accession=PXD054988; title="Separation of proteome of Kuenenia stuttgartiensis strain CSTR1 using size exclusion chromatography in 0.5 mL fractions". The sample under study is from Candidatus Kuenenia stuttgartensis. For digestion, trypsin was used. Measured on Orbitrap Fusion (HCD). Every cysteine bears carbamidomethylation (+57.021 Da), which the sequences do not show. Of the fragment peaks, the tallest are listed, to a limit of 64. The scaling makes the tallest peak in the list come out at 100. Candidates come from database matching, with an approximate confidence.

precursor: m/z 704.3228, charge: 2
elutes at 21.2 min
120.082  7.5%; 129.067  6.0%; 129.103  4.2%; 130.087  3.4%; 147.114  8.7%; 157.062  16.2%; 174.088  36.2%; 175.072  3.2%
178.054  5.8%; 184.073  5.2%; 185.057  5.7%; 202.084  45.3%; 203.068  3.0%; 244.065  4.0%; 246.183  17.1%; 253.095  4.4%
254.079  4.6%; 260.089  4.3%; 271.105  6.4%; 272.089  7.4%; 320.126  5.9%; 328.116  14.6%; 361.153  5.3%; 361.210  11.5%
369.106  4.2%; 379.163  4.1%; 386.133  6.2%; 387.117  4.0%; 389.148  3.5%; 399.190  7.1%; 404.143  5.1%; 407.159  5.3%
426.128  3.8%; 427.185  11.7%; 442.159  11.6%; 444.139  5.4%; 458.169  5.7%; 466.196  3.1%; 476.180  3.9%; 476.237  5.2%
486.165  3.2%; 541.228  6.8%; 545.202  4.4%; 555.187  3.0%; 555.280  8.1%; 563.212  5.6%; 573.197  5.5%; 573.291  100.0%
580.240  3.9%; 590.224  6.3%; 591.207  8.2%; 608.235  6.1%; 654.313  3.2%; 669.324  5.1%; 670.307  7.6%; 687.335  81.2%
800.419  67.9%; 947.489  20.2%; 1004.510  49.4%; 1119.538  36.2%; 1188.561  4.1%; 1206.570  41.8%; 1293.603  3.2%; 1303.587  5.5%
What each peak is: 120.082 (immonium F); 129.103 (y1-H2O); 130.087 (y1-NH3); 147.114 (y1); 157.062 (SS-H2O internal); 174.088 (a2); 175.072 (SS internal); 184.073 (b2-H2O); 185.057 (b2-NH3); 202.084 (b2); 203.068 (SD internal); 246.183 (y2); 260.089 (SDG internal); 271.105 (b3-H2O); 272.089 (b3-NH3); 320.126 (DGF internal); 328.116 (PDD internal); 361.210 (y3); 386.133 (b4-H2O); 387.117 (b4-NH3); 404.143 (b4); 407.159 (SDGF internal); 427.185 (PDDV internal); 442.159 (NPDD internal); 444.139 (b5-NH3); 476.237 (y4); 555.280 (y5-H2O); 573.291 (y5); 580.240 (a6); 590.224 (b6-H2O); 591.207 (b6-NH3); 608.235 (b6); 669.324 (y6-H2O); 670.307 (y6-NH3); 687.335 (y6); 800.419 (y7); 947.489 (y8); 1004.510 (y9); 1119.538 (y10); 1188.561 (y11-H2O); 1206.570 (y11); 1293.603 (y12)
Shortlist:
* NSSDGFINPDDVK - very strong
PTMs: none | Formula: C59H90N16O24 | Calculated mass: 1406.6314 Da | Precursor error: -0.2 ppm | Bonds covered: 12 of 12 | From protein: cysteine desulfurase (csdB, Q1Q0I8) | Location: 120-132 | Species: Kuenenia stuttgartiensis | Precursor neutral mass: 1406.631 Da | Order not shown by the fragments: none